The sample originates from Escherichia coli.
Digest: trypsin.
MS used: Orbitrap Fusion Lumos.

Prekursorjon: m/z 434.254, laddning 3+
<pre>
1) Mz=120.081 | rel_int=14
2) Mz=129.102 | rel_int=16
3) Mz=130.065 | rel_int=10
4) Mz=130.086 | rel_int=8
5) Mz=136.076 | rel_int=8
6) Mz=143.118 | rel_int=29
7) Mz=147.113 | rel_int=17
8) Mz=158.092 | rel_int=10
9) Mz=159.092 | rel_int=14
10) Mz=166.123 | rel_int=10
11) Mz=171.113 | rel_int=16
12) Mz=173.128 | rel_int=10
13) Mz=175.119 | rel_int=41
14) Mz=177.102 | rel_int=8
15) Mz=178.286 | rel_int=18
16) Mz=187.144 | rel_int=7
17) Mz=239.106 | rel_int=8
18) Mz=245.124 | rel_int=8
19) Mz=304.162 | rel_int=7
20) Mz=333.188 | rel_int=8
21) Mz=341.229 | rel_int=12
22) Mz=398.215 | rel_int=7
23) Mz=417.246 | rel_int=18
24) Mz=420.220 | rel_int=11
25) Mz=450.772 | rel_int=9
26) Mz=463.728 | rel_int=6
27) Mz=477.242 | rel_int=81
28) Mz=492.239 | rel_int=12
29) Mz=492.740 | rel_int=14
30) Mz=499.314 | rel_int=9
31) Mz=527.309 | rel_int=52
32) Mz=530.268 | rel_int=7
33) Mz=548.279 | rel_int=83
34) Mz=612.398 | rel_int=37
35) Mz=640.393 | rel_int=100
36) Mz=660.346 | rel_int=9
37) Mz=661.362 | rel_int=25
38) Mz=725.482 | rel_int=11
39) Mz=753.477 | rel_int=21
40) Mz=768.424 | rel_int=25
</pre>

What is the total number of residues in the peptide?
Residue count: 12.

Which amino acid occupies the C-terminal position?
Arginine, symbol R.

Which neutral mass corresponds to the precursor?
1299.740 Da, which is the difference m/z − 1.00728 multiplied by 3.

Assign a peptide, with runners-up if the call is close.
RALWLLAGSASR
Confidence: 0.99

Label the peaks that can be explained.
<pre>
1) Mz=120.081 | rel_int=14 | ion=unassigned
2) Mz=129.102 | rel_int=16 | ion=unassigned
3) Mz=130.065 | rel_int=10 | ion=unassigned
4) Mz=130.086 | rel_int=8 | ion=unassigned
5) Mz=136.076 | rel_int=8 | ion=unassigned
6) Mz=143.118 | rel_int=29 | ion=unassigned
7) Mz=147.113 | rel_int=17 | ion=unassigned
8) Mz=158.092 | rel_int=10 | ion=y1-NH3
9) Mz=159.092 | rel_int=14 | ion=Imm-W
10) Mz=166.123 | rel_int=10 | ion=unassigned
11) Mz=171.113 | rel_int=16 | ion=unassigned
12) Mz=173.128 | rel_int=10 | ion=unassigned
13) Mz=175.119 | rel_int=41 | ion=y1
14) Mz=177.102 | rel_int=8 | ion=unassigned
15) Mz=178.286 | rel_int=18 | ion=unassigned
16) Mz=187.144 | rel_int=7 | ion=unassigned
17) Mz=239.106 | rel_int=8 | ion=unassigned
18) Mz=245.124 | rel_int=8 | ion=y2-NH3
19) Mz=304.162 | rel_int=7 | ion=unassigned
20) Mz=333.188 | rel_int=8 | ion=y3
21) Mz=341.229 | rel_int=12 | ion=b3
22) Mz=398.215 | rel_int=7 | ion=unassigned
23) Mz=417.246 | rel_int=18 | ion=unassigned
24) Mz=420.220 | rel_int=11 | ion=y4
25) Mz=450.772 | rel_int=9 | ion=unassigned
26) Mz=463.728 | rel_int=6 | ion=unassigned
27) Mz=477.242 | rel_int=81 | ion=y5
28) Mz=492.239 | rel_int=12 | ion=unassigned
29) Mz=492.740 | rel_int=14 | ion=unassigned
30) Mz=499.314 | rel_int=9 | ion=a4
31) Mz=527.309 | rel_int=52 | ion=b4
32) Mz=530.268 | rel_int=7 | ion=y6-H2O
33) Mz=548.279 | rel_int=83 | ion=y6
34) Mz=612.398 | rel_int=37 | ion=a5
35) Mz=640.393 | rel_int=100 | ion=b5
36) Mz=660.346 | rel_int=9 | ion=unassigned
37) Mz=661.362 | rel_int=25 | ion=y7
38) Mz=725.482 | rel_int=11 | ion=a6
39) Mz=753.477 | rel_int=21 | ion=b6
40) Mz=768.424 | rel_int=25 | ion=unassigned
</pre>

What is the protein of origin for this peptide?
tRNA-modifying protein YgfZ (ygfZ, P0ADE8), residues 246 to 257.

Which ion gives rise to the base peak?
At m/z 640.393: b5, corresponding to the first 5 residues (RALWL), charge 1+.

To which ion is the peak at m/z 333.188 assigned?
m/z 333.188 = y3; the last 3 residues (ASR), charge 1+.